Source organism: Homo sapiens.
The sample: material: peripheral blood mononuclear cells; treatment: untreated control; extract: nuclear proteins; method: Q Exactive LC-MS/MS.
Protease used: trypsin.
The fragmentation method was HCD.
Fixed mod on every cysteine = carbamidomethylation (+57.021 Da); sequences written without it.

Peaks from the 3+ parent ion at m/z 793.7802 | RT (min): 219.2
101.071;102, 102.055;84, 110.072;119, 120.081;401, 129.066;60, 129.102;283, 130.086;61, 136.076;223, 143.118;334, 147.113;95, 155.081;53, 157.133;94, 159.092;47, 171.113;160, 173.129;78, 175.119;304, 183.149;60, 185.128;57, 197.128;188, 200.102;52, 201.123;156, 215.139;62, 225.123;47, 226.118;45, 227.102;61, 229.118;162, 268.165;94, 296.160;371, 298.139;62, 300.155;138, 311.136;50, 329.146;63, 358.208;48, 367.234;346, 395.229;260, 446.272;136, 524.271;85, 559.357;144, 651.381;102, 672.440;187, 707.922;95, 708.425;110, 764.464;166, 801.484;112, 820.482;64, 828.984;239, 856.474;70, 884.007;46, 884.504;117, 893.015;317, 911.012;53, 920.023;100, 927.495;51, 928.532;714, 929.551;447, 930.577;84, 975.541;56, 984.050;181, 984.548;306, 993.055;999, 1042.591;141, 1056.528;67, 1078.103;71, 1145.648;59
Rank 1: (pyro)-QIAVEAQEILRTDKELIATVR
Match probability: 99%
Modified residues: cyclisation to pyroglutamate on the N-terminus; Share of listed intensity explained: 75%; Species: Homo sapiens; Neutral mass: 2378.319 Da
Assignments: 175.119: y1, 446.272: y4, 559.357: y5, 672.440: y6, 801.484: y7, 1145.648: y10, 651.381: y11^2+, 707.922: y12^2+, 764.464: y13^2+, 828.984: y14^2+, 893.015: y15^2+, 928.532: y16^2+, 993.055: y17^2+, 1042.591: y18^2+, 1078.103: y19^2+, 225.123: b2, 296.160: b3, 395.229: b4, 524.271: b5, 358.208: y3-NH3, 884.007: y15-H2O^2+, 884.504: y15-NH3^2+, 920.023: y16-NH3^2+, 984.050: y17-H2O^2+, 984.548: y17-NH3^2+, 197.128: a2, 268.165: a3, 367.234: a4, 143.118: int AV-CO, 157.133: int IA-CO, 171.113: int AV, 173.129: int TV-CO, 185.128: int IA, 200.102: int AQ, 201.123: int TV, 229.118: int VE, 300.155: int AVE, 311.136: int EAQ-H2O, 329.146: int EAQ, 101.071: Imm-Q, 102.055: Imm-E, 708.425: y12^2+ 13C